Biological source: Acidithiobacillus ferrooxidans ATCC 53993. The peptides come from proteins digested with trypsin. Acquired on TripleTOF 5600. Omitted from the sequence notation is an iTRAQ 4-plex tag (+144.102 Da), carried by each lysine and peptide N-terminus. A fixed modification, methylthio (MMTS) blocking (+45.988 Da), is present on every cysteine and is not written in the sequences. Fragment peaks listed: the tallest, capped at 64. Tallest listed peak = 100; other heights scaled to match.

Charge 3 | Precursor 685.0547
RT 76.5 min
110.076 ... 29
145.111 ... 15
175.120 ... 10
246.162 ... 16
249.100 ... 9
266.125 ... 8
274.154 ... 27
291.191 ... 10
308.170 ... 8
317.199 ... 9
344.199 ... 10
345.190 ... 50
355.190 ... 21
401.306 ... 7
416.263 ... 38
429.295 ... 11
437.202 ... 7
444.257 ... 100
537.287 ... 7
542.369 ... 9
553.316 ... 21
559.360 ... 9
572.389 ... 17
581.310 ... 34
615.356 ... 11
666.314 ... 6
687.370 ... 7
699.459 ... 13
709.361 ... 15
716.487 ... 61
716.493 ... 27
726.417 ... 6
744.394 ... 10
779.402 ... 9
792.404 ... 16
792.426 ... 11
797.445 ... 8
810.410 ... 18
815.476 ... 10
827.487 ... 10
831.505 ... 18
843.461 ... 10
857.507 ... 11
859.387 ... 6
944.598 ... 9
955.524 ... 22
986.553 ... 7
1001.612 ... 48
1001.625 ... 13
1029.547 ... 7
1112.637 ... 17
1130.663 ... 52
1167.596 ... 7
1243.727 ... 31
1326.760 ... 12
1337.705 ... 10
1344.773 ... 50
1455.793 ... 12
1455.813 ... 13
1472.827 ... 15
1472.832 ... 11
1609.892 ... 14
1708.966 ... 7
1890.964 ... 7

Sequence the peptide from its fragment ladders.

In neutral form, the 3+ precursor at m/z 685.0547 has a mass of 2052.142 Da.

y fragments, read from the C-terminus, starting with one water and one proton (19.018):
y1 175.120: +156.102 = R
y? 716.493: +541.373 = residues left unassigned
y? 831.505: +115.012 = D
y? 944.598: +113.093 = L/I
y? 1001.625: +57.027 = G
y? 1130.663: +129.038 = E
y? 1708.966: +578.303 = residues left unassigned
Remaining mass between the last y ion and MH+: 344.18 = perhaps A + E, after taking off the terminal +144.10 (order unknown)

From a start of one proton (1.007), the b ions read from the N-terminal end:
b1 274.154: +273.147 = E with the terminal +144.10
b2 345.190: +71.036 = A
b3 444.257: +99.067 = V
b4 581.310: +137.053 = H
b5 709.361: +128.051 = Q
b6 810.410: +101.049 = T

Across the two ladders, b 810.410 to the complement of y 1130.663: 113.08 = L/I

Putting the steps together: EAVHQTLEGLD[gap 541.373]R. This is not a full sequence. L is written for L/I.

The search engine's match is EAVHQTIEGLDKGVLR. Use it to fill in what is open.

- K(+144.10)GVL: calculated 541.371, observed 541.373
Total: 2052.157 Da calculated, 2052.142 Da from the precursor.

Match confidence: 99%
Interpreted peaks:
145.11,cleaved tag
175.12,y1+
266.13,HQ internal
274.15,b1+
308.17,AVH internal
317.20,a2+
345.19,b2+
355.19,b5++
416.26,y6++
429.30,KGV internal
444.26,b3+
581.31,b4+
699.46,y5-NH3+
709.36,b5+
716.49,y5+
792.40,b6-H2O+
810.41,b6+
831.51,y6+
944.60,y7+
1001.63,y8+
1112.64,y9-H2O+
1130.66,y9+
1243.73,y10+
1337.71,b11+
1344.77,y11+
1455.81,y12-NH3+
1472.83,y12+
1609.89,b12+
1708.97,y14+